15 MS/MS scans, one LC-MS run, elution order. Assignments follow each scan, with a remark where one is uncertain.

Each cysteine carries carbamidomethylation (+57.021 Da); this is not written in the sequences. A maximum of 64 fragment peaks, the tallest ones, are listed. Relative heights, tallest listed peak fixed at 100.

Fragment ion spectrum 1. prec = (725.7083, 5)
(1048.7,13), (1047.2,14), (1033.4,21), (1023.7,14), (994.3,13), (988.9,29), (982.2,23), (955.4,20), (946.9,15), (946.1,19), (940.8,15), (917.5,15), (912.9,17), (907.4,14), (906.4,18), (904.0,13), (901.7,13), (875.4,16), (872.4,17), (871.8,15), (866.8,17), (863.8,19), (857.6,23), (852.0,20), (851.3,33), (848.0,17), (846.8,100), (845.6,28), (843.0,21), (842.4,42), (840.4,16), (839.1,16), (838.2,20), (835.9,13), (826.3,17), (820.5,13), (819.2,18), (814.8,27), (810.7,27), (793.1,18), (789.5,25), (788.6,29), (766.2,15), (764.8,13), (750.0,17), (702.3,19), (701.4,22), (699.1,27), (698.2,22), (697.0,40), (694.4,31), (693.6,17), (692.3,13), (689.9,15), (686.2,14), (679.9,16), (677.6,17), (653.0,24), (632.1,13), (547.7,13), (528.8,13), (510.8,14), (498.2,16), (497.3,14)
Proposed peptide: SHQSSYGQHGSGSSQSSGYGQ(+0.98)HGSSSGQTSGFGQHR
Certainty: 0.15
Other candidates: SHQSSYGQHGSGSSQ(+0.98)SSGYGQHGSSSGQTSGFGQHR (prob. 0.10); SHQSSYGQHGSGSSQSSGYGQHGSSSGQTSGFGQ(+0.98)HR (prob. 0.10); SHQSSYGQHGSGSSQSSGYGQHGSSSGQ(+0.98)TSGFGQHR (prob. 0.10)
The fragments leave the site open.
Fragment matches (first sequence): y4+ = 497.3 | b14++ = 694.4 | y14++ = 697.0 | y6+ = 701.4 | y7+ = 788.6 | b26+++ = 851.3 | b8+ = 875.4 | b19++ = 955.4 | b21++ = 1048.7

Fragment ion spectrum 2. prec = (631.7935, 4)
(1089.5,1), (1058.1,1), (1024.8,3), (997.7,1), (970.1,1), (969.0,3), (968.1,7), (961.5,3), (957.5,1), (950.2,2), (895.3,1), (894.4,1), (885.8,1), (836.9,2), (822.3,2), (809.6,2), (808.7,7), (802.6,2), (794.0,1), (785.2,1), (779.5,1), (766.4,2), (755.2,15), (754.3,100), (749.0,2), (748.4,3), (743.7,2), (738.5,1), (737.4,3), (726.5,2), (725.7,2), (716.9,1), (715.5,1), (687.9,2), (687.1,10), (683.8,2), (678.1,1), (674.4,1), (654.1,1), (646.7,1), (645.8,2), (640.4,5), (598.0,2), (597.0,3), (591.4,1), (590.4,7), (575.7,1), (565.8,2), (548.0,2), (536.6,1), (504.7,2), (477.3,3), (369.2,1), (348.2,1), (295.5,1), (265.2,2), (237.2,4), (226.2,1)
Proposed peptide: TYSDHPEKVNKDDEEFIESNK
Certainty: 0.90
Fragment matches: a2+ = 237.2 | y4+ = 477.3 | y14+++ = 565.8 | y5+ = 590.4 | y5+ isotope = 591.4 | y17+++ = 687.1 | y6+ = 737.4 | y6+ isotope = 738.5 | y19+++ = 754.3 | y20+++ = 808.7 | b16++ = 968.1 | b17++ = 1024.8

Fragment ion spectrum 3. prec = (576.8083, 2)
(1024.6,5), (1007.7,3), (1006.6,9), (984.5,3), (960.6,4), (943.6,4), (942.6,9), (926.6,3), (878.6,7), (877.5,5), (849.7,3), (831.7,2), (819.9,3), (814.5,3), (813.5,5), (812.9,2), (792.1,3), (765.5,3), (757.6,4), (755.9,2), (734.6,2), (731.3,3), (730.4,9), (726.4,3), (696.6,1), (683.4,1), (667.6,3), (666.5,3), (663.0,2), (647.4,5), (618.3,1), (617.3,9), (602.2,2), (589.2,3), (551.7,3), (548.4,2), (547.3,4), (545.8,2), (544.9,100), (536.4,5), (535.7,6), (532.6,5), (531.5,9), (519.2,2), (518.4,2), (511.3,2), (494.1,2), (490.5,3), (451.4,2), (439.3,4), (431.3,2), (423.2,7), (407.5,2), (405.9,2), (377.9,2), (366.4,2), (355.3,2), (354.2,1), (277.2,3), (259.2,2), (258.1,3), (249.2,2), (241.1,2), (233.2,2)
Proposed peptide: M(+15.99)RDVVLFEK
Certainty: 0.90
Fragment matches: y2-H2O+ = 258.1 | y3+ = 423.2 | y4+ = 536.4 | b5+ = 617.3 | b6+ = 730.4 | b6+ isotope = 731.3 | y6+ = 734.6 | b7+ = 877.5 | b8+ = 1006.6 | b8+ isotope = 1007.7

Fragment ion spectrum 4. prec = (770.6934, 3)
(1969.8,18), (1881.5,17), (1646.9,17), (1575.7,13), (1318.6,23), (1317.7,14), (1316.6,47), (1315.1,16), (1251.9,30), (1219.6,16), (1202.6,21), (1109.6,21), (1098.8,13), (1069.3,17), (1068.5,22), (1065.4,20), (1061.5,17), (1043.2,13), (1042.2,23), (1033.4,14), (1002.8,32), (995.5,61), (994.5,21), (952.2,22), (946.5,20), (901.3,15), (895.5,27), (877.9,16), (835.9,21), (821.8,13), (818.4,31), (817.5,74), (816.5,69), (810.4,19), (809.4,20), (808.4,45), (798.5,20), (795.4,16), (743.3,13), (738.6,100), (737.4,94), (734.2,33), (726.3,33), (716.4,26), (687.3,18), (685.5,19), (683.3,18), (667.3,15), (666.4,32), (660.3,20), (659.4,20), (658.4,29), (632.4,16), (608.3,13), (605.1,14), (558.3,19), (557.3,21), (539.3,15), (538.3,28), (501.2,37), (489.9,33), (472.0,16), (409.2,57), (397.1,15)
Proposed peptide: (+27.99)-RATTVTGTPCQDWAAQEPHR
Certainty: 0.80
Fragment matches: y3+ = 409.2 | y4+ = 538.3 | b5+ = 557.3 | b6+ = 658.4 | y5+ = 666.4 | y5+ isotope = 667.3 | y6+ = 737.4 | b13-NH3++ or b13-H2O++ = 743.3 | b8-H2O+ or y13++ = 798.5 | y7+ = 808.4 | y7+ isotope = 809.4 | b8+ = 816.5 | b9-H2O+ = 895.5 | y8+ = 994.5 | b19++ = 1068.5 | y9+ = 1109.6 | b12+ = 1316.6 | b12+ isotope = 1317.7

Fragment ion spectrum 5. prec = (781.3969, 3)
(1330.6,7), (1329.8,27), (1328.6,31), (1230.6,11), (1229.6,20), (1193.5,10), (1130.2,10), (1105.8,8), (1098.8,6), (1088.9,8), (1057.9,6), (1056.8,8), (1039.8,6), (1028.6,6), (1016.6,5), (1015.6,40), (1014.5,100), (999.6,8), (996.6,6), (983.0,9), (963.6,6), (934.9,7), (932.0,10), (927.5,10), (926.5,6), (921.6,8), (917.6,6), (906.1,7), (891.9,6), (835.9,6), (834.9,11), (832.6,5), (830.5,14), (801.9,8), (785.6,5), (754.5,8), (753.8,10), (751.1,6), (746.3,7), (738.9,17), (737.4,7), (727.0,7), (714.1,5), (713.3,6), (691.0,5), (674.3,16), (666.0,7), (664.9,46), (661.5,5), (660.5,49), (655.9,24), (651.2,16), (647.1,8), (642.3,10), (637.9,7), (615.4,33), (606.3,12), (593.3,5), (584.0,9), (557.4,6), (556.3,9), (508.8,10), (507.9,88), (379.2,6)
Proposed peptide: (+27.99)-VTTVASHTSDSDVPSGVTEVVVK
Certainty: 0.60
Other candidates: VTTVASHTS(+27.99)DSDVPSGVTEVVVK (prob. 0.05); VTTVAS(+27.99)HTSDSDVPSGVTEVVVK (prob. 0.05); VT(+27.99)TVASHTSDSDVPSGVTEVVVK (prob. 0.05)
The fragments leave the site open.
Fragment matches (first sequence): y10++ = 507.9 | y5-NH3+ = 556.3 | b13-H2O++ = 655.9 | b13++ = 664.9 | y6+ = 674.3 | b14++ = 713.3 | y8+ = 830.5 | b17++ = 834.9 | y9+ = 917.6 | y10-H2O+ = 996.6 | y10+ = 1014.5 | y10+ isotope = 1015.6 | b22++ = 1098.8 | b12+ = 1229.6 | b12+ isotope = 1230.6 | b13+ = 1328.6 | b13+ isotope = 1329.8

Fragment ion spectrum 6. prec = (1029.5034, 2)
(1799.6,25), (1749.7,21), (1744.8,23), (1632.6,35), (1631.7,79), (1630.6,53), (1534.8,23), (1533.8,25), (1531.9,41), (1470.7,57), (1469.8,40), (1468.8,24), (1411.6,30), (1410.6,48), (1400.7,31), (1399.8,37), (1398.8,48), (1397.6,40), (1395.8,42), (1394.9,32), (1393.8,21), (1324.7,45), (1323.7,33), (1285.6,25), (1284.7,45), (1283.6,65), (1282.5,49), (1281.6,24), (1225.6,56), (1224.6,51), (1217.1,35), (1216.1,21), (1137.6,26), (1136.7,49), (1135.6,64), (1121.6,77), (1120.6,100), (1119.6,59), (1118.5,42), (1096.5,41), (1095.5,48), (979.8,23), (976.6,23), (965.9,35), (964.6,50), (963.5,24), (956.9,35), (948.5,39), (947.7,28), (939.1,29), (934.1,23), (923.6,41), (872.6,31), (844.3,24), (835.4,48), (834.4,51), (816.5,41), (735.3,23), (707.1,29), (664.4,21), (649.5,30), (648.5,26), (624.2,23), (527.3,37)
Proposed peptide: (+27.99)-QLKEHAVEGDCDFQLLK
Certainty: 0.80
Fragment matches: b4+ = 527.3 | y5+ = 648.5 | b5+ = 664.4 | b6+ = 735.3 | b7-H2O+ = 816.5 | b7+ = 834.4 | y7+ = 923.6 | b8+ = 963.5 | y9+ = 1095.5 | y9+ isotope = 1096.5 | b10+ = 1135.6 | b10+ isotope = 1136.7 | y10+ = 1224.6 | y11+ = 1323.7 | b12+ = 1410.6 | b12+ isotope = 1411.6 | y13+ = 1531.9

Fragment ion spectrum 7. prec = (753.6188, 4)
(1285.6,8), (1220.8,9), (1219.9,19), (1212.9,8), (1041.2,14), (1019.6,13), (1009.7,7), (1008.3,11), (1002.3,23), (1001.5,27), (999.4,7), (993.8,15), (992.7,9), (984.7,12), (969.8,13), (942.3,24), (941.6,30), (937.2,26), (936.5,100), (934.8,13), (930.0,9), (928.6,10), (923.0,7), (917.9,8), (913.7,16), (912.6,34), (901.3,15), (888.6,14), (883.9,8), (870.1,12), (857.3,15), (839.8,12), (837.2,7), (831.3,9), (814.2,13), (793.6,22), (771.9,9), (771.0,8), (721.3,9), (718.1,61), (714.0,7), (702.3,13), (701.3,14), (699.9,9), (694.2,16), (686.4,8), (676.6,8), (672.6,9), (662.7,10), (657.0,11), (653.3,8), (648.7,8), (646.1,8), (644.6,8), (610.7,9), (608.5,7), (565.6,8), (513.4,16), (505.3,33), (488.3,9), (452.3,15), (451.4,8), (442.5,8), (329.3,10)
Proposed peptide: GM(+15.99)ADQDGLKPTIDKPSEDSPPLEMLGPR selected as M+1
Certainty: 0.45
Fragment matches: y3+ = 329.3 | y4+ = 442.5 | y9++ = 505.3 | b11++ = 565.6 | b24+++ = 857.3 | y8+ = 912.6 | y8+ isotope = 913.7 | y26+++ = 936.5 | b19++ or a10+ = 1001.5 | y9+ = 1009.7 | b20-H2O++ = 1041.2 | b23++ = 1219.9

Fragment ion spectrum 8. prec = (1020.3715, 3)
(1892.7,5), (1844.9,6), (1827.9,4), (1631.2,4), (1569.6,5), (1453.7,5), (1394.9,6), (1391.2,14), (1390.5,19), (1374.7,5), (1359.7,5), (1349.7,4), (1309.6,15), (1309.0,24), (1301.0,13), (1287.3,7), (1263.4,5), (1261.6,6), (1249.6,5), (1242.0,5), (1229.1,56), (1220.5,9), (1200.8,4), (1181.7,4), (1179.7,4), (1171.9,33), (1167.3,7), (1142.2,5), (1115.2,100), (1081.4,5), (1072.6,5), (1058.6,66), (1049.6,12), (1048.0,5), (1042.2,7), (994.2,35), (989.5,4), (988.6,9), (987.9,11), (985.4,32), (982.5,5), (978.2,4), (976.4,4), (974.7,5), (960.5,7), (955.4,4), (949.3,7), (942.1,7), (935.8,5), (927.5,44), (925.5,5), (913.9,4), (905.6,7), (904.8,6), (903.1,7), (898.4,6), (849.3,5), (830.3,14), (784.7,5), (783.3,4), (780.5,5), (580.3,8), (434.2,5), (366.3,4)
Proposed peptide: YDYCDILECEEECMHCSGEN(-17.03)YDGK
Certainty: 0.35
Fragment matches: b6+ = 830.3 | y16-H2O++ = 985.4 | y16++ = 994.2 | y17++ = 1058.6 | b8+ = 1072.6 | y18++ = 1115.2 | y19++ = 1171.9 | y20-H2O++ = 1220.5 | y20++ = 1229.1 | y11-NH3+ = 1263.4 | y21++ = 1309.6 | y22++ = 1391.2 | y13+ = 1569.6 | b14-H2O+ = 1892.7

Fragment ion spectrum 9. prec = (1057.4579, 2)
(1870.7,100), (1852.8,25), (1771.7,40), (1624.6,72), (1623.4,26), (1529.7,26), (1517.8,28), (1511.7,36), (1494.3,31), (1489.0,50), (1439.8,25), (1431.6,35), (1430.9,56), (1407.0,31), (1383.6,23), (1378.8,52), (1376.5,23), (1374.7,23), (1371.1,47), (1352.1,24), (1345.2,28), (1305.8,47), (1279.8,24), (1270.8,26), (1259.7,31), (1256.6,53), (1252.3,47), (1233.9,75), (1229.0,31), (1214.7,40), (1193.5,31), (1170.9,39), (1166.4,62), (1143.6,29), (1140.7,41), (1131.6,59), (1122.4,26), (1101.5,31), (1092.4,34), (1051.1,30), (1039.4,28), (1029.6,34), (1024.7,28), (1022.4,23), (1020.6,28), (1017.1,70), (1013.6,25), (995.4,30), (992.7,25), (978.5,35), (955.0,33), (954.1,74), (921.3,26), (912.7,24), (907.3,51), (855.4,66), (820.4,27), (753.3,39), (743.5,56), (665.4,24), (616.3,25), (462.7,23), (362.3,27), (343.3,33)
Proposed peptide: (+27.99)-CSYTEDAQCIDGTIEVPK
Certainty: 0.90
Fragment matches: y3+ = 343.3 | y7+ = 743.5 | b7+ = 855.4 | y10+ = 1131.6 | b9+ = 1143.6 | b10+ = 1256.6 | y11+ = 1259.7 | b13+ = 1529.7 | b14-H2O+ = 1624.6 | b15+ = 1771.7 | b16-H2O+ = 1852.8 | b16+ = 1870.7

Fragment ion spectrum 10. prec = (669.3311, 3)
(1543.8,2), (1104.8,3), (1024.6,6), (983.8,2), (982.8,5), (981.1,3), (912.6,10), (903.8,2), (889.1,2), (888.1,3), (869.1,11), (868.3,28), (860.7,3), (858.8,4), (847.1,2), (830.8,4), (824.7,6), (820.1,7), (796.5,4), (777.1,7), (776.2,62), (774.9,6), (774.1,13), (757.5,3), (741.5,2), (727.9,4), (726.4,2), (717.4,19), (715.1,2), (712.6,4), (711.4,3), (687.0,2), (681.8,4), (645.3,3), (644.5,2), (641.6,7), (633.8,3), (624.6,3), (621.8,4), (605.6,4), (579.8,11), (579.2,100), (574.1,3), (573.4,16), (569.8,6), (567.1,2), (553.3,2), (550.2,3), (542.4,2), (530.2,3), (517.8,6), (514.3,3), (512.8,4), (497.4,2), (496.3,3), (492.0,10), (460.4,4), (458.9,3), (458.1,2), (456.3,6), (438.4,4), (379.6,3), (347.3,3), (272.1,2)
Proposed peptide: CQ(-17.03)PSPDEARPLQALLDGR
Certainty: 0.70
Fragment matches: b2+ = 272.1 | y3+ = 347.3 | b4+ = 456.3 | y4+ = 460.4 | y9++ = 492.0 | b9++ = 512.8 | b5+ = 553.3 | y10++ = 569.8 | y5+ = 573.4 | y16+++ = 579.2 | y11++ = 605.6 | y6+ = 644.5 | b12++ = 681.8 | b13++ = 717.4 | b14++ = 774.1 | y14++ = 776.2 | b15++ = 830.8 | b8+ or y16++ = 868.3 | b16++ = 888.1 | y9+ = 982.8 | y9+ isotope = 983.8 | b9+ = 1024.6

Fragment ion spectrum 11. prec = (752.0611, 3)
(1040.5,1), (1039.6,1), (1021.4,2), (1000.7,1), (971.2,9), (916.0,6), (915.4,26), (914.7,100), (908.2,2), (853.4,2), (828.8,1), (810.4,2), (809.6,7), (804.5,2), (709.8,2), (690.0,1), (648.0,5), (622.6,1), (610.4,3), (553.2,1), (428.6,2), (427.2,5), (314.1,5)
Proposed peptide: (+27.99)-GEVLPLPEANFPSFPLPHHK
Certainty: 0.35
Fragment matches: b3+ = 314.1 | b4+ = 427.2 | y16+++ = 610.4 | y17+++ = 648.0 | y14++ = 809.6 | y16++ = 914.7 | y17++ = 971.2

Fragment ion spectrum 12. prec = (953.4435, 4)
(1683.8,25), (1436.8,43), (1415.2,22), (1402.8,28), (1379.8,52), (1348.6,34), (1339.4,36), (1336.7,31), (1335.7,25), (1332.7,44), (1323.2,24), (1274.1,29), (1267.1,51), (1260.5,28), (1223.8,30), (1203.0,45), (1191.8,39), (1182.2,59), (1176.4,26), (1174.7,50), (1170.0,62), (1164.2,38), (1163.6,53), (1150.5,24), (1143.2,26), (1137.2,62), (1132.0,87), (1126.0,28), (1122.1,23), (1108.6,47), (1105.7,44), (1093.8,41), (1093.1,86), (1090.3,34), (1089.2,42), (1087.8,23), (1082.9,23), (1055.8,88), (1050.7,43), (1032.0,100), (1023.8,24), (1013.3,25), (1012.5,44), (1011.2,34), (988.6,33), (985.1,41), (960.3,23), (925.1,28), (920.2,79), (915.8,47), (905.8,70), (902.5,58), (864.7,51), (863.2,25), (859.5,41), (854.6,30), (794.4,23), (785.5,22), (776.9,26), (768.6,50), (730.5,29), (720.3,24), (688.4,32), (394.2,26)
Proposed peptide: GM(+15.99)VLDENYNNLANAVISVSGINHDVTSGDHGDYFR selected as M+1
Certainty: 0.75
Other candidates: GM(+15.99)VLDENYNNLANAVISVSGIN(+0.98)HDVTSGDHGDYFR (prob. 0.05)
The extra dalton could be deamidation or an isotope peak.
Fragment matches (first sequence): y19+++ = 688.4 | y20-H2O+++ or y20-NH3+++ = 720.3 | y6+ = 794.4 | y18++ = 988.6 | b19++ = 1011.2 | y19++ = 1032.0 | y29+++ = 1050.7 | y31-H2O+++ = 1126.0 | y31+++ = 1132.0 | y33+++ = 1203.0 | y26++ = 1379.8 | y27++ = 1436.8

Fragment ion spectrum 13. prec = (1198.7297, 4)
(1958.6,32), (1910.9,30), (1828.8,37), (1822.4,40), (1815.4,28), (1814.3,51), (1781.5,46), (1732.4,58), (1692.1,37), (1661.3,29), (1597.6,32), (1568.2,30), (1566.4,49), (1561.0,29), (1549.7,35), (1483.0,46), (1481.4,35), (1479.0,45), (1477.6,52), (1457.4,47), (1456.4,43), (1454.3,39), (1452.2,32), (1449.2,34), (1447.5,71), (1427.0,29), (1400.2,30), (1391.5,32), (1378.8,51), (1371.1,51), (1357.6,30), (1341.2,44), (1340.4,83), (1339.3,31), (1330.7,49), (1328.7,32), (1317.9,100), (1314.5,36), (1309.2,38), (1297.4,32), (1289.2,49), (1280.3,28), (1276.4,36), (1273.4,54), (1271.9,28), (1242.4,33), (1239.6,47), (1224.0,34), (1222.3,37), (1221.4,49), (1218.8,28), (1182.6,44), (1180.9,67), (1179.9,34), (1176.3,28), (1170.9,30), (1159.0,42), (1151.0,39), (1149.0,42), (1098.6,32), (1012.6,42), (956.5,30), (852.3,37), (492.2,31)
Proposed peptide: unknown

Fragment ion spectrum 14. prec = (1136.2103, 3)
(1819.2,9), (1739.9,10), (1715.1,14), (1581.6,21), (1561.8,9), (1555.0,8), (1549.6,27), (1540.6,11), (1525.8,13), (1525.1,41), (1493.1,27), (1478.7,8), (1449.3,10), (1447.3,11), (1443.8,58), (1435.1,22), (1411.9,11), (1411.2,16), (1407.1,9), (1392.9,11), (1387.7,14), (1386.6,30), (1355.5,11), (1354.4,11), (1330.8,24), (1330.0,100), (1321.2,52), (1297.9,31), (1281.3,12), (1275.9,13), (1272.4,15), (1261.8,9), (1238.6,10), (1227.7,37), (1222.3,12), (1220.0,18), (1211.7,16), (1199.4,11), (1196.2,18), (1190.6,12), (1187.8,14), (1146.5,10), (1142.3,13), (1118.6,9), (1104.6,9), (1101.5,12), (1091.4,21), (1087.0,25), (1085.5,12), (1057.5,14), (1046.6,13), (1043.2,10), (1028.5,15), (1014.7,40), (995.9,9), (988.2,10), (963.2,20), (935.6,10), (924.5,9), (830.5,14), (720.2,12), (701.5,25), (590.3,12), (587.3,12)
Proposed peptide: FPLYNLGFGNNLNYNFLENM(+15.99)ALENHGFAR selected as M+1
Certainty: 0.45
Other candidates: FPLYNLGFGN(+0.98)NLNYNFLENM(+15.99)ALENHGFAR (prob. 0.15); FPLYNLGFGNN(+0.98)LNYNFLENM(+15.99)ALENHGFAR (prob. 0.15); FPLYN(+0.98)LGFGNNLNYNFLENM(+15.99)ALENHGFAR (prob. 0.05)
Fragment matches (first sequence): y5+ = 587.3 | y6+ = 701.5 | y7+ = 830.5 | a8+ or y24+++ = 924.5 | y9+ = 1014.7 | y17++ = 1028.5 | y18++ = 1085.5 | y28+++ = 1087.0 | y19++ = 1142.3 | b20-H2O++ = 1187.8 | y20++ = 1199.4 | y21++ = 1227.7 | y23++ = 1330.0 | y24++ = 1386.6 | b25++ = 1478.7 | y26++ = 1525.1 | y27++ = 1581.6

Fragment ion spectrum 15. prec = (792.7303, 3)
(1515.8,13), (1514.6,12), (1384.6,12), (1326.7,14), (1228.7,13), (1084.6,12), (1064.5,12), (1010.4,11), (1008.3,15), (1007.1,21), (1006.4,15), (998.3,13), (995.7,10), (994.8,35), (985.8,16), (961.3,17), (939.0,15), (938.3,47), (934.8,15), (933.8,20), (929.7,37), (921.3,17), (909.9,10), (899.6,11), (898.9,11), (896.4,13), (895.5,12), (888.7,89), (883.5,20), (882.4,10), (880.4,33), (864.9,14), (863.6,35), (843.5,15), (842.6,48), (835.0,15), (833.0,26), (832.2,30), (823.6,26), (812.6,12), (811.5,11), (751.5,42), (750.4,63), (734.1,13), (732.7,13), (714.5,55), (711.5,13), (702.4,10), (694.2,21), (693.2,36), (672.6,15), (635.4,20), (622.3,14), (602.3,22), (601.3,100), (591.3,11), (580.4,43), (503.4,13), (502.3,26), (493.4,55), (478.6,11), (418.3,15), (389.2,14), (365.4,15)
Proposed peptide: (+27.99)-CSLLVLENELNAELGLSGASMK
Certainty: 0.85
Other candidates: CS(+27.99)LLVLENELNAELGLSGASMK (prob. 0.05)
The fragments leave the site open.
Fragment matches (first sequence): y3+ = 365.4 | b3+ = 389.2 | y5+ = 493.4 | b4+ = 502.3 | y6+ = 580.4 | b5+ = 601.3 | b5+ isotope = 602.3 | b12++ or y7+ = 693.2 | b6+ = 714.5 | y8+ = 750.4 | y16++ = 832.2 | b15++ = 842.6 | y9+ = 863.6 | y17++ = 888.7 | b16++ = 898.9 | y18++ = 938.3 | y19-H2O++ = 985.8 | y19++ = 994.8 | b12+ = 1384.6 | y15-H2O+ = 1515.8

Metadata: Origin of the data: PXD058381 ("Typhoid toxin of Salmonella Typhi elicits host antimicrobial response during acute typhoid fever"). This one is from Homo sapiens. Sample conditions: material: blood plasma, immunodepleted of 14 abundant proteins. Proteins were proteolysed with trypsin. The spectra come from LTQ Orbitrap Elite, and fragmentation was by CID. Expect fragment mass errors of up to 0.5 m/z.